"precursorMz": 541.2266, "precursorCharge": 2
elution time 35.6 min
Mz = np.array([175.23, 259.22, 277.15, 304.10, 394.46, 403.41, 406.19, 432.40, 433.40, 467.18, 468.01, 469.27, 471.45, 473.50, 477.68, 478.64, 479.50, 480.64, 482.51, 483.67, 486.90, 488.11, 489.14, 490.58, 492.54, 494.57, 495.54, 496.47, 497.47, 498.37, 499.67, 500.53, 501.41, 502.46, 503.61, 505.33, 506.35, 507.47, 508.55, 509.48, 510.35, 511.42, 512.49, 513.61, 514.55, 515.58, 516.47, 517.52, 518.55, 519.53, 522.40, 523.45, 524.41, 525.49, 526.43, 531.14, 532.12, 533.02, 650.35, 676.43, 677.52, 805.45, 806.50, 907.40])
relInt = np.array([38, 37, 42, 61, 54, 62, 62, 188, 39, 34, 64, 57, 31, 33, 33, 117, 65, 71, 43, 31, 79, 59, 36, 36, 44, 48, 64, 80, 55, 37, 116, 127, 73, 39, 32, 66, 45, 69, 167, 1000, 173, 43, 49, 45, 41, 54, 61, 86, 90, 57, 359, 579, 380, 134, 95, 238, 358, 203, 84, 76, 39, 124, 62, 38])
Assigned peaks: y1+ = 175.23, b2-H2O+ = 259.22, b2+ = 277.15, b3+ = 406.19, y3+ = 432.40, y3+ 13C = 433.40, precursor-H2O++ = 532.12, b5+ = 650.35, y5+ = 676.43, y5+ 13C = 677.52, y6+ = 805.45, y6+ 13C = 806.50, b7+ = 907.40
Ranked matches:
#1 M(+15.99)EEEDKER (prob. 0.99)
Elemental formula: C41H68N12O20S
Error: -0.7 ppm
Bond coverage: 4 of 7
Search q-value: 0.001
Protein: Caldesmon (CALD1, Q05682)
Stretches of unproven order: M1-E2, E4-D5, K6-E7

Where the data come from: The sample derives from Homo sapiens. Recorded for this sample: material: carotid atherosclerotic plaque tissue; clinical group: carotid atherosclerosis; method: SDS-PAGE in-gel tryptic digest, label-free LC-MS/MS; fraction: gel band 4. Digested with trypsin. Which fragmentation method? CID. Expect fragment mass errors of up to 0.5 m/z.